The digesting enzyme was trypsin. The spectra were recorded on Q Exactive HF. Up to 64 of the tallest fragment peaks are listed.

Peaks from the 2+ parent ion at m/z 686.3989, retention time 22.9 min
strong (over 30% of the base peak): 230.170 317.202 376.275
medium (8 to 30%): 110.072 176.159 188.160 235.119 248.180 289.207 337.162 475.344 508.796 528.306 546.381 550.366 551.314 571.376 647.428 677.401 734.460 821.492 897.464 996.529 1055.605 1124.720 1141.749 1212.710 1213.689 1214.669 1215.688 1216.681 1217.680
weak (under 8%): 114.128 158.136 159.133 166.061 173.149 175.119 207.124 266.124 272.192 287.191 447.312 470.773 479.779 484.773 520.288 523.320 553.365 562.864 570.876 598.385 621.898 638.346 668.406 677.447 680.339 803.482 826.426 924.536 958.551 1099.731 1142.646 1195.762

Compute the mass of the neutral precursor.
The m/z less the proton mass (1.00728), all multiplied by 2, is 1370.783 Da.

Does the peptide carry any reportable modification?
Yes, this peptide carries a TMT 6/10/11-plex tag on the N-terminus and a TMT 6/10/11-plex tag on K9.

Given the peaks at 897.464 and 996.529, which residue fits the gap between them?
The step is 99.065; valine (V) has residue mass 99.068 and matches it.

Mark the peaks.
  110.072 imm. H
  207.124 internal PH-CO
  230.170 intact tag
  235.119 internal PH
  289.207 a1
  317.202 b1
  376.275 y1
  470.773 y7-H2O++
  475.344 y2
  479.779 y7++
  523.320 a3
  528.306 y8++
  546.381 y3
  551.314 b3
  638.346 b4
  647.428 y4
  677.401 p-H2O++
  734.460 y5
  803.482 y6-H2O
  821.492 y6
  826.426 b6
  897.464 b7
  958.551 y7
  996.529 b8
  1055.605 y8

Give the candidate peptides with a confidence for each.
[TMT6plex]-SPHSSTAVK[TMT6plex]
Match confidence: 99%

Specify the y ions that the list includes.
y1, y2, y3, y4, y5, y6, y7 and y8.

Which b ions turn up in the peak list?
b1, b3, b4, b6, b7 and b8.